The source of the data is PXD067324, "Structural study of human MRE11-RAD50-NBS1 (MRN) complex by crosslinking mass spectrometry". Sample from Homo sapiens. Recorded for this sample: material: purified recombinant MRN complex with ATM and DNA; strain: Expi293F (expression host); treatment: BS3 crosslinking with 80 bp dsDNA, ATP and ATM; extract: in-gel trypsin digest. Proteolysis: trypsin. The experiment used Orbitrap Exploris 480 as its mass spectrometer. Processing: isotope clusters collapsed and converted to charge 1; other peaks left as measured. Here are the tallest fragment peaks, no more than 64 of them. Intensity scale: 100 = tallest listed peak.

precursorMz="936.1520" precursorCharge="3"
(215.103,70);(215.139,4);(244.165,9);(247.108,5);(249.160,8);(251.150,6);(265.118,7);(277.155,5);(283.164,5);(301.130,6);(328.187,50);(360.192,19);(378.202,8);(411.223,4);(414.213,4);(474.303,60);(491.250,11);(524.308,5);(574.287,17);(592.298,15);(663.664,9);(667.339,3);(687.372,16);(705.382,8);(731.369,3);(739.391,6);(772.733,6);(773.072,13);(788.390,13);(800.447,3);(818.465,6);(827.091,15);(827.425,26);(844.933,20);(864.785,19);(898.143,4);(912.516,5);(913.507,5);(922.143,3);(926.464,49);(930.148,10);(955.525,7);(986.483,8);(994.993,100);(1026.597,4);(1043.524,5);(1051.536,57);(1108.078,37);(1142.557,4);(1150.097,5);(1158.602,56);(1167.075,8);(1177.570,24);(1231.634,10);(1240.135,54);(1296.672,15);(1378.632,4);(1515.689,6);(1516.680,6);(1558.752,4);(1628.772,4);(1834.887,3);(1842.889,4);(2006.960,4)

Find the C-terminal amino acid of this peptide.
R (arginine).

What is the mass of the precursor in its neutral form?
Subtract 1.00728 from the m/z and multiply the result by 3: 2805.434 Da.

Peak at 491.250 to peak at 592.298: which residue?
The spacing of 101.048 matches threonine (T), whose residue mass is 101.048.

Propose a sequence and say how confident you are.
DVIYTLIHYINQRPSC[+57.0215]IMDVSLR [very high]

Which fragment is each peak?
b2 (215.10), int. TL (215.14), int. YT-18 (247.11), int. IY-28 (249.16), int. IH (251.15), int. YT (265.12), int. IY (277.16), int. HY (301.13), b3 (328.19), int. IYT-18 (360.19), int. IYT (378.20), int. IHY (414.21), y4 (474.30), b4 (491.25), b5-18 (574.29), b5 (592.30), y11^2 (667.34), b6-18 (687.37), b6 (705.38), y12^2 (731.37), y13^2 (788.39), b7 (818.47), y20^3 (827.09), y20^3 13C (827.43), y14^2 (844.93), y21^3 (864.79), y15^2 (926.46), parent-18^3 (930.15), b8 (955.53), y16-17^2 (986.48), y16^2 (994.99), y17^2 (1051.54), y18^2 (1108.08), y19-17^2 (1150.10), y19^2 (1158.60), b19^2 (1167.08), y10 (1177.57), y20^2 (1240.14), y21^2 (1296.67), y13-17 (1558.75), y15-17 (1834.89)